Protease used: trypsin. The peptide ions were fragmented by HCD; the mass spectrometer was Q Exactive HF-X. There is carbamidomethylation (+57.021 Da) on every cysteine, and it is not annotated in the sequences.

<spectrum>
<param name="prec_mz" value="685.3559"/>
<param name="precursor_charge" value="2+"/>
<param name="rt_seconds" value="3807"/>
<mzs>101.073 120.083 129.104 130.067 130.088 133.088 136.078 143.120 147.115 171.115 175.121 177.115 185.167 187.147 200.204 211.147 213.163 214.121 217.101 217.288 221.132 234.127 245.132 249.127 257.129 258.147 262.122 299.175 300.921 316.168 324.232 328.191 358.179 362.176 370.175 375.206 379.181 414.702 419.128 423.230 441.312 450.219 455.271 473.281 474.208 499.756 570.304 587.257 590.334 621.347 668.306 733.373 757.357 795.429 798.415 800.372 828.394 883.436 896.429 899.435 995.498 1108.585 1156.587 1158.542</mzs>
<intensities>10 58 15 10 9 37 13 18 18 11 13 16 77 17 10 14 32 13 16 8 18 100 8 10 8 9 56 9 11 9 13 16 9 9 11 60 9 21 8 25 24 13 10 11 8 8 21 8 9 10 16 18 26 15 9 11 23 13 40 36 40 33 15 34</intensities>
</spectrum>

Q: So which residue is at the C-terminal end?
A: It is lysine (K).

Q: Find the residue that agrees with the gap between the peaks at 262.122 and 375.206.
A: The difference is 113.084, which corresponds to leucine or isoleucine (L/I), residue mass 113.084.

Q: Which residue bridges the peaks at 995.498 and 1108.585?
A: Difference 113.087, in line with leucine or isoleucine (L/I) (residue mass 113.084).

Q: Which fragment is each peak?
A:
- 147.115: y1+ +K
- 423.230: y3+ +FE
- 570.304: y4+ +F
- 733.373: y5+ +Y
- 896.429: y6+ +Y
- 995.498: y7+ +V
- 1108.585: y8+ +L
- 262.122: b2+ +NF
- 375.206: b3+ +L
- 129.104: y1-H2O+
- 130.088: y1-NH3+
- 258.147: y2-H2O+
- 358.179: b3-NH3+
- 234.127: a2+
- 474.208: int YYF
- 587.257: int YFFE
- 120.083: imm(F)
- 136.078: imm(Y)

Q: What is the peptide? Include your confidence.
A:
* NFLVYYFFEK, high, 99%

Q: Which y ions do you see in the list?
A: y1, y3, y4, y5, y6, y7 and y8.

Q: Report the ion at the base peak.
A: m/z 234.127, ion a2+, the first 2 residues (NF), charge 1+, minus CO.

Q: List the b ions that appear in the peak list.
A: b2 and b3.